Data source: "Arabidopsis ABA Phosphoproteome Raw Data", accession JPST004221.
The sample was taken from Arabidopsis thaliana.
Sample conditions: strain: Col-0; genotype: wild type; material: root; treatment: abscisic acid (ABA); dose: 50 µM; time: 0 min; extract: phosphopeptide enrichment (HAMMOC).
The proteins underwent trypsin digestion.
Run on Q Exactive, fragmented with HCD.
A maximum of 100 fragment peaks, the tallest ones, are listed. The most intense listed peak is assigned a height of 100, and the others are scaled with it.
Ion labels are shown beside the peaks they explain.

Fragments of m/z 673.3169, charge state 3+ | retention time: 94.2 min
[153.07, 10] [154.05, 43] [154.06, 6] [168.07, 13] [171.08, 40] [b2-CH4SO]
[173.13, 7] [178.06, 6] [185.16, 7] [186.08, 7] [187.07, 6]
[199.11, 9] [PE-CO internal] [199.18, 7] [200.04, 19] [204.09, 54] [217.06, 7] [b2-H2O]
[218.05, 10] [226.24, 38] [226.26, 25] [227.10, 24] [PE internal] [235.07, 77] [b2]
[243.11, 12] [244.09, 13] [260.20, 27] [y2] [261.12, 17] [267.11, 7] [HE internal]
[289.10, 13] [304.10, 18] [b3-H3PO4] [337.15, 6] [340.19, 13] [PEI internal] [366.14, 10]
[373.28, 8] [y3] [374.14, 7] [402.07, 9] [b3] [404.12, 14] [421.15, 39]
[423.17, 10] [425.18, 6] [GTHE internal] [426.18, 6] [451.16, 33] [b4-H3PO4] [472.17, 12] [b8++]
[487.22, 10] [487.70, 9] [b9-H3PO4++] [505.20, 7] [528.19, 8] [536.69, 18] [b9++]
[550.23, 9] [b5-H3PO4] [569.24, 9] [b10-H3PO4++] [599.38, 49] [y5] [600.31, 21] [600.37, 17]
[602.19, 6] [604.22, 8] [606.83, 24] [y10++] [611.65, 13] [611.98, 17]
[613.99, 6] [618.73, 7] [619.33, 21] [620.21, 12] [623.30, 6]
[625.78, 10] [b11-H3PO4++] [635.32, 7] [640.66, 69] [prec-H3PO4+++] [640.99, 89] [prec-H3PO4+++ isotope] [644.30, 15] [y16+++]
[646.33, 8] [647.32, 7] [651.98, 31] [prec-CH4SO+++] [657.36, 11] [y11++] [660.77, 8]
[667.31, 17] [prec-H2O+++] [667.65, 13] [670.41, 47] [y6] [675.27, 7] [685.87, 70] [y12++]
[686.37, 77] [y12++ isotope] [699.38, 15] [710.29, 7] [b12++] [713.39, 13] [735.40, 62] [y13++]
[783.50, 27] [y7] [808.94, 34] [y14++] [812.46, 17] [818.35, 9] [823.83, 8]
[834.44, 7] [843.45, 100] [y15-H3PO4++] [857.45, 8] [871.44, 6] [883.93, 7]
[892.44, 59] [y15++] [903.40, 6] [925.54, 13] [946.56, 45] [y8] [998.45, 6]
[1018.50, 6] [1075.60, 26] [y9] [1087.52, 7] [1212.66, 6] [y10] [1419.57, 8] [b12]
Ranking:
- SM(ox)S(ph)FVGTHEYLAPEIIK (0.99)
Molecular formula: C88H137N20O30PS; Calculated mass: 2016.9268 Da; Precursor mass error: +1.0 ppm; Explained intensity: 62%; Bond coverage: 14 of 16; Order not shown by the fragments: P13-E14, I16-K17